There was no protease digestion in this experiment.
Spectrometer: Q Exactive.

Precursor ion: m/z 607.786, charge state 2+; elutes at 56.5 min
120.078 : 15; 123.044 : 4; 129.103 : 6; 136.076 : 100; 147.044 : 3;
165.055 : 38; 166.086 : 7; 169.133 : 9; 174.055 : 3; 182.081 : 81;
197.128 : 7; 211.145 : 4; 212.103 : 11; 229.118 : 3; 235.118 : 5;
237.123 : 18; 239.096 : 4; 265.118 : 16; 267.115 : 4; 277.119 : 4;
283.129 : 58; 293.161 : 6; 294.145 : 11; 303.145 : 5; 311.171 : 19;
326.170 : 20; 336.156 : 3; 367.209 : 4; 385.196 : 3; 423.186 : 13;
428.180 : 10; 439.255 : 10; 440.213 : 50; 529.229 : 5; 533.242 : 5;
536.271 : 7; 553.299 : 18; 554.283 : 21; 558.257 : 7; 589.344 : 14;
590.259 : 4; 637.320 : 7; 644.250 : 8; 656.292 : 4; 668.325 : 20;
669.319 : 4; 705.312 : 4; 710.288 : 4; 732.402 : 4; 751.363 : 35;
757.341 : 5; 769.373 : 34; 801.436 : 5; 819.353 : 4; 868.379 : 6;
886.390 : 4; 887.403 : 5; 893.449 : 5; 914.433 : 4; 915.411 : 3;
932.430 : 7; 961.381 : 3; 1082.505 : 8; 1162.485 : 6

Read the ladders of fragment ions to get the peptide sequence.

Precursor at m/z 607.786 and 2+, hence neutral mass 1213.557 Da.

b series read N-terminus first; origin at a proton (1.007):
b2 212.103: +211.096 = perhaps N + P (order unknown)
b3 311.171: +99.068 = V
b4 440.213: +129.042 = E
b5 553.299: +113.086 = L/I
b6 668.325: +115.026 = D
b7 769.373: +101.048 = T
b8 932.430: +163.057 = Y
What is left from the last b ion to MH+ less water: 264.12 = perhaps T + Y (order unknown)

Putting the steps together: [211.096]VELDTY[264.12]. This is not a full sequence. L = Leu or Ile.

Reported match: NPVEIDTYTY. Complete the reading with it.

211.096: NP, 211.096 by calculation
264.12: TY, 264.111 by calculation
Total: 1213.550 Da calculated, 1213.557 Da from the precursor.

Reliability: confident, 99%
Marked peaks: y1 (182.081), y2 (283.129), b2 (212.103), b3 (311.171), b4 (440.213), b5 (553.299), b6 (668.325), b7 (769.373), b8 (932.430), y2-H2O (265.118), y3-H2O (428.180), y4-H2O (529.229), y5-H2O (644.250), y6-H2O (757.341), y7-H2O (886.390), y9-H2O (1082.505), b3-H2O (293.161), b3-NH3 (294.145), b4-NH3 (423.186), b5-NH3 (536.271), b7-H2O (751.363), b8-H2O (914.433), b8-NH3 (915.411), internal PV-CO (169.133), internal PV (197.128), internal VE (229.118), internal PVE (326.170), internal PVEI (439.255), internal PVEID (554.283), imm. Y (136.076)